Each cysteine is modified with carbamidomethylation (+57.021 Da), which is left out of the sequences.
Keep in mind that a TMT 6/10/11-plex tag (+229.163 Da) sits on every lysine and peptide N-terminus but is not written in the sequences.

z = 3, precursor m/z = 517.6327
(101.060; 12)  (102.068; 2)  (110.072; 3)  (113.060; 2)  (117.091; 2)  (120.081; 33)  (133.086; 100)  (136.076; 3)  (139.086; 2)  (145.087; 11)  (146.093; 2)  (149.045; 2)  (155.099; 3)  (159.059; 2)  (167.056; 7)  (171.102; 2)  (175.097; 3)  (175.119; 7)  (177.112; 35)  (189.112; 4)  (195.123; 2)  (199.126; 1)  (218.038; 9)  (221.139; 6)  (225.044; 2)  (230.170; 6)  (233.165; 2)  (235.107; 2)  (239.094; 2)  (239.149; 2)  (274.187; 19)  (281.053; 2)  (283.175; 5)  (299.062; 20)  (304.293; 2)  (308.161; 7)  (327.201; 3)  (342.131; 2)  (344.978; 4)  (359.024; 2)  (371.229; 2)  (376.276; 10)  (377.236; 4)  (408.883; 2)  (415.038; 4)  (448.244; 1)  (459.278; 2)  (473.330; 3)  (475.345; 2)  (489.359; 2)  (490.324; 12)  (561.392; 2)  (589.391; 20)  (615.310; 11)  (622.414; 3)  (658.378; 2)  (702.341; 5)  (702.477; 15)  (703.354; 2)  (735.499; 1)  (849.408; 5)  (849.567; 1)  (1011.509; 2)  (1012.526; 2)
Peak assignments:
175.119	y1 +R
274.187	y2 +V
615.310	y5 +PED
308.161	y5 2+
702.341	y6 +S
849.408	y7 +F
377.236	b1 +F
490.324	b2 +L
589.391	b3 +V
702.477	b4 +L
561.392	a3
342.131	internal-PED
120.081	F immonium
230.170	cleaved tag
Best match: FLVLFSPEDVR
Certainty: high
Chemical formula: C71[13C]4H116N15[15N]O19; Share of listed intensity explained: 33%; Bonds covered: 8 of 10; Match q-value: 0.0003; Observed mass: 1549.876 Da; Order taken from the database: P7-D9

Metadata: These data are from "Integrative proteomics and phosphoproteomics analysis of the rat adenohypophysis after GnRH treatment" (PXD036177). Biological source: Rattus norvegicus. Sample conditions: material: adenohypophysis; multiplexed conditions: negative control and GnRH (gonadorelin) treated. The peptides result from digestion with trypsin. Which instrument and fragmentation? Q Exactive HF and HCD.